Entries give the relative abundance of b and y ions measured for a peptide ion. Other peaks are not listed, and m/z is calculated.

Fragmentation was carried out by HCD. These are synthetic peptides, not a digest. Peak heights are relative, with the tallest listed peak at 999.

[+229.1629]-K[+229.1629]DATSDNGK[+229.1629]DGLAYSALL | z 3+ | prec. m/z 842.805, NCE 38
132.102	102	y1
245.186	367	y2
294.218	61	b1++
351.731	999	b2++
387.250	163	b3++
437.774	224	b4++
481.290	102	b5++
538.803	836	b6++
587.428	184	b1
595.825	122	b7++
624.335	61	b8++
702.455	326	b2
773.492	41	b3
783.422	61	y13++
802.964	163	b9++
807.461	20	y8
860.478	489	b10++
874.540	61	b4
888.988	285	b11++
945.530	367	b12++
961.572	20	b5
981.049	387	b13++
1062.581	184	b14++
1076.599	184	b6
1106.097	163	b15++
1141.615	82	b16++
1190.642	41	b7
1247.663	20	b8

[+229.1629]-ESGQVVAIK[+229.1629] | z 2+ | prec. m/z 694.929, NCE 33
359.213	549	b1
376.276	999	y1
446.245	210	b2
489.360	480	y2
503.266	140	b3
560.397	789	y3
631.325	719	b4
659.465	729	y4
730.393	829	b5
758.534	280	y5
829.462	789	b6
886.592	70	y6
900.499	759	b7
943.614	220	y7
1013.583	579	b8
1030.646	410	y8

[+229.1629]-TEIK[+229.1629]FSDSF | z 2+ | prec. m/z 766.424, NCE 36
166.086	10	y1
253.118	20	y2
331.218	100	b1
460.260	320	b2
465.805	150	b4++
539.339	80	b5++
573.345	170	b3
582.855	90	b6++
640.369	999	b7++
683.885	120	b8++
930.602	20	b4
959.504	110	y6
1072.588	80	y7
1201.630	60	y8

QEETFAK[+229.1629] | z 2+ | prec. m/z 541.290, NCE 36
258.108	90	b2
376.276	509	y1
387.151	40	b3
447.313	999	y2
594.381	539	y3
695.429	260	y4
824.472	260	y5

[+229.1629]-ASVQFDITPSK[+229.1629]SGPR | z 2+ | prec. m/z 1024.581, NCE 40
175.119	190	y1
272.172	60	y2
301.207	579	b1
329.193	90	y3
388.239	999	b2
416.225	110	y4
487.308	440	b3
586.353	70	y9++
615.366	420	b4
762.435	130	b5
773.483	60	y5
860.488	40	b12++
877.462	729	b6
957.568	370	y7
990.546	120	b7
1058.616	170	y8
1091.593	100	b8
1171.700	689	y9
1286.727	180	y10
1433.795	170	y11
1561.854	80	y12
1747.954	40	y14

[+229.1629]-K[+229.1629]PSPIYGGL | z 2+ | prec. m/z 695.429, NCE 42
132.102	285	y1
189.123	257	y2
246.145	114	y3
409.208	114	y4
434.786	243	b4++
491.328	999	b5++
572.860	228	b6++
587.428	671	b1
601.371	143	b7++
619.345	86	y6
629.882	57	b8++
684.481	29	b2
771.513	128	b3
803.430	43	y8
981.650	71	b5

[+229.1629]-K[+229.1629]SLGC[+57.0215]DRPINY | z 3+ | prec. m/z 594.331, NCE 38
182.081	270	y1
294.218	320	b1++
296.124	260	y2
337.734	480	b2++
394.276	370	b3++
409.208	10	y3
422.786	300	b4++
502.802	360	b5++
506.261	120	y4
560.315	999	b6++
587.428	50	b1
638.366	70	b7++
662.362	330	y5
686.892	30	b8++
743.434	20	b9++
777.389	80	y6
800.456	30	b10++
937.420	30	y7
994.441	170	y8
1107.525	60	y9
1119.623	20	b6
1194.557	130	y10

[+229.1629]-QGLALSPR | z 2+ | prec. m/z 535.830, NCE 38
175.119	386	y1
272.172	340	y2
358.229	454	b1
359.204	91	y3
415.250	204	b2
472.288	79	y4
528.334	522	b3
543.325	193	y5
599.371	999	b4
656.409	91	y6
712.456	647	b5
713.430	681	y7
799.488	601	b6

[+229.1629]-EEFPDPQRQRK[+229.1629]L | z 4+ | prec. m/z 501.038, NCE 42
353.231	10	y6+++
359.213	150	b1
385.582	999	y7+++
387.263	30	y4++
456.275	20	y9+++
488.255	320	b2
489.360	30	y2
505.298	10	y10+++
529.343	10	y6++
577.870	70	y7++
635.324	110	b3
847.404	130	b5

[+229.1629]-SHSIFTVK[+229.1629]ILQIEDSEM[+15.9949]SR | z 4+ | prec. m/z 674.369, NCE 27
175.119	10	y1
227.634	20	b2++
262.151	60	y2
271.150	110	b3++
327.692	190	b4++
401.226	120	b5++
409.186	10	y3
451.750	130	b6++
453.611	999	b8+++
491.306	649	b9+++
501.285	30	b7++
529.001	130	b10+++
538.229	30	y4
541.293	90	b3
555.740	20	y9++
571.687	190	b11+++
609.382	70	b12+++
612.282	10	y10++
625.261	70	y5
652.396	30	b13+++
654.377	100	b4
679.913	160	b8++
736.456	150	b9++
740.288	180	y6
792.997	140	b10++
801.446	150	b5
847.453	90	y12++
857.027	160	b11++
869.331	200	y7
896.987	40	y13++
913.569	40	b12++
947.511	100	y14++
982.415	130	y8
1021.045	100	y15++
1110.473	170	y9
1223.557	30	y10

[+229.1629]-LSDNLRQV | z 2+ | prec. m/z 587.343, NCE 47
118.086	60	y1
246.145	60	y2
343.254	380	b1
402.246	140	y3
430.286	210	b2
464.774	100	b6++
515.330	50	y4
545.313	999	b3
629.373	470	y5
659.356	809	b4
772.440	240	b5
831.432	120	y7

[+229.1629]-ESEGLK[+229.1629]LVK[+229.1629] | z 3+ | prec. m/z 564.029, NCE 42
359.213	549	b1
376.276	999	y1
446.245	240	b2
473.347	150	y4++
475.344	519	y2
529.889	40	y5++
551.829	609	b6++
558.399	320	y6++
575.287	340	b3
588.428	450	y3
608.371	350	b7++
622.921	90	y7++
632.309	340	b4
657.905	260	b8++
666.437	400	y8++
745.393	270	b5
1102.651	40	b6

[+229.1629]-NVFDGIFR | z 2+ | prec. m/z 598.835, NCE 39
175.119	420	y1
322.187	50	y2
344.213	270	b1
435.271	10	y3
443.282	220	b2
492.293	999	y4
590.350	140	b3
607.320	30	y5
705.377	430	b4
754.388	80	y6
762.398	350	b5
853.457	50	y7
875.482	160	b6
1022.551	50	b7